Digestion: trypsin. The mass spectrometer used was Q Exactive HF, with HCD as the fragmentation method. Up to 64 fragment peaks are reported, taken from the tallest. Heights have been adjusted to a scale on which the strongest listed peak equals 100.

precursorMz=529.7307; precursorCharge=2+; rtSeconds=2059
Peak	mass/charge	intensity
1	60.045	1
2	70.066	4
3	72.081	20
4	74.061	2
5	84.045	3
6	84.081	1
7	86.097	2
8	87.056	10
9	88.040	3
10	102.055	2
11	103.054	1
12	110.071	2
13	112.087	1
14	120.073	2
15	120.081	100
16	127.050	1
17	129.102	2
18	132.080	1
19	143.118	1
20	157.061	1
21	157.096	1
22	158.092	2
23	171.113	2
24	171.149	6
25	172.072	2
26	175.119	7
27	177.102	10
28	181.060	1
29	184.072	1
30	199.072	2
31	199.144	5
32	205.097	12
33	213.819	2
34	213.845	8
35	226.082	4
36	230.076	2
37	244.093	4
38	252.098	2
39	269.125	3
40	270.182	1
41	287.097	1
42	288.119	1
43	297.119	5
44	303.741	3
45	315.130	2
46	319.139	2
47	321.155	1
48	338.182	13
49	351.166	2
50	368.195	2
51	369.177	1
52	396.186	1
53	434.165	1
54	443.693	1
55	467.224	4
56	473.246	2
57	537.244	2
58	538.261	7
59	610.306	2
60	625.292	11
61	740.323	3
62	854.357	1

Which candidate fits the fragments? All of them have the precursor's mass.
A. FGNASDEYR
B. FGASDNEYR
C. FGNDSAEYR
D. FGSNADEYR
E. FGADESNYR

Answer C: FGNDSAEYR. Count of matched b and y ions: 7 for A, 5 for B, 10 for C, 5 for D and 4 for E.

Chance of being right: 0.99
Ions assigned: 60.045 imm(S); 84.045 imm(E-H2O); 87.056 imm(N); 88.040 imm(D); 102.055 imm(E); 112.087 imm(R-NH3); 120.081 imm(F); 158.092 y1-NH3; 172.072 internal-GN; 175.119 y1; 177.102 a2; 205.097 b2; 230.076 internal-ND; 287.097 internal-GND; 288.119 internal-SAE; 319.139 b3; 321.155 y2-NH3; 338.182 y2; 434.165 b4; 467.224 y3; 538.261 y4; 625.292 y5; 740.323 y6; 854.357 y7